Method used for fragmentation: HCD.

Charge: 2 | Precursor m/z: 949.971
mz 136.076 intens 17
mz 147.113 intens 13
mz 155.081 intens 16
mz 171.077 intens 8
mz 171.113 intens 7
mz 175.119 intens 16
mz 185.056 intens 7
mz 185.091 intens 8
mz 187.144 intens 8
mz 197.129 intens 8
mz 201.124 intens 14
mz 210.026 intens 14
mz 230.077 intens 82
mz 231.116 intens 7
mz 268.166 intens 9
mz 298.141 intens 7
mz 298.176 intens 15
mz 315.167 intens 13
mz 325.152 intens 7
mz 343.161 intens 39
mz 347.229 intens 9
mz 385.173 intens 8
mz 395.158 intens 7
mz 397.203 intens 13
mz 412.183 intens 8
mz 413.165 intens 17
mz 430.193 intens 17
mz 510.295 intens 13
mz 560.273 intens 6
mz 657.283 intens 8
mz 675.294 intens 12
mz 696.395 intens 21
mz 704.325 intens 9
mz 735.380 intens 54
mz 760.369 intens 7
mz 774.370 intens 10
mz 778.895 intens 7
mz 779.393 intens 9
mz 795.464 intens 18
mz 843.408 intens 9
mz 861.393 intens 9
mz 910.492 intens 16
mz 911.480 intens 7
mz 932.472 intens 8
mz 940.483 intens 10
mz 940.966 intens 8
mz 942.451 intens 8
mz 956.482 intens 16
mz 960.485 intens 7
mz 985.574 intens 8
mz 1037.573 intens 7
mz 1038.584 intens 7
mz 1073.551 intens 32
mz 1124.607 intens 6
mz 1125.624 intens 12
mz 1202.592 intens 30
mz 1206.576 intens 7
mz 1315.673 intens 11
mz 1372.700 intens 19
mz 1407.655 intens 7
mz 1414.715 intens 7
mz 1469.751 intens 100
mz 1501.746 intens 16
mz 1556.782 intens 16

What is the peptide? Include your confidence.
{"DNLSPGLEYN[+0.9840]VSVYTVK": "secure"}

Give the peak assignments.
- immonium Y, 136.08
- y1, 147.11
- int(PG), 155.08
- int(GL), 171.11
- int(SP), 185.09
- int(LS), 201.12
- b2, 230.08
- int(PGL), 268.17
- int(LSP), 298.18
- a3, 315.17
- b3-18, 325.15
- b3, 343.16
- y3, 347.23
- b4-18, 412.18
- b4-17, 413.17
- b4, 430.19
- y4, 510.30
- int(PGLEY), 560.27
- int(PGLEYN[+0.9840]), 675.29
- y6, 696.40
- y13(2+), 735.38
- y14(2+), 778.90
- y14(2+)+i, 779.39
- y7, 795.46
- y8, 910.49
- precursor-18(2+), 940.97
- y9, 1073.55
- y10, 1202.59
- y11, 1315.67
- y12, 1372.70
- y13, 1469.75
- y14, 1556.78

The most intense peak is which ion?
The peak at m/z 1469.751 is y13: the last 13 residues (PGLEYNVSVYTVK), charge 1+.

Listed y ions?
y1, y3, y4, y6, y7, y8, y9, y10, y11, y12, y13 and y14.

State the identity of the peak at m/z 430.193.
Peak at m/z 430.193, assigned b4: the first 4 residues (DNLS), charge 1+.

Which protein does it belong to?
Fibronectin (FN1, P02751), residues 1235 to 1251.